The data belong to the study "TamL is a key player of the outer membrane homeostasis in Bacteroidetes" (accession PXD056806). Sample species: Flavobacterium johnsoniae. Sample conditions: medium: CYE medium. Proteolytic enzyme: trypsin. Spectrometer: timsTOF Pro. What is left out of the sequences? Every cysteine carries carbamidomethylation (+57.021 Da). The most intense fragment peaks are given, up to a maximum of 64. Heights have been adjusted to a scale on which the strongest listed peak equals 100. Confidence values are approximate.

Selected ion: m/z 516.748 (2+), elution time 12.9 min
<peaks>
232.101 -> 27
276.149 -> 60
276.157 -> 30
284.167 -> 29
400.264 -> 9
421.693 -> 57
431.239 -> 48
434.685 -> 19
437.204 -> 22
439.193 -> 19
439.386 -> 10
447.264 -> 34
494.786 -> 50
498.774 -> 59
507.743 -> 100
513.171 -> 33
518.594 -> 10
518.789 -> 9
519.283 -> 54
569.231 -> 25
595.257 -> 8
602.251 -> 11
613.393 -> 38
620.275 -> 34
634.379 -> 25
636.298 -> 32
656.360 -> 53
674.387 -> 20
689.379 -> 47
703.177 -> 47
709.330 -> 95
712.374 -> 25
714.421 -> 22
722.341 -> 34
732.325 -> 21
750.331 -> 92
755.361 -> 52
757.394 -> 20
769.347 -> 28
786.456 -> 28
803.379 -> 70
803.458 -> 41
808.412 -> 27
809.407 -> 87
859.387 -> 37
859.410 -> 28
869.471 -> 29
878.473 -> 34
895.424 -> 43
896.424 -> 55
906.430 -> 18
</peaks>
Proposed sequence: HSVDYFHK (confident)
Mods: none | Molecular formula: C48H65N13O13 | Matched intensity: 21% | Backbone bonds with an ion: 6 of 7 | Neutral mass: 1031.481 Da
Labelled peaks: y2 284.17, y3 431.24, b7-H2O^2 434.69, b4 439.19, p-H2O^2 507.74, b5 602.25, y5 709.33, y6 808.41, y7 895.42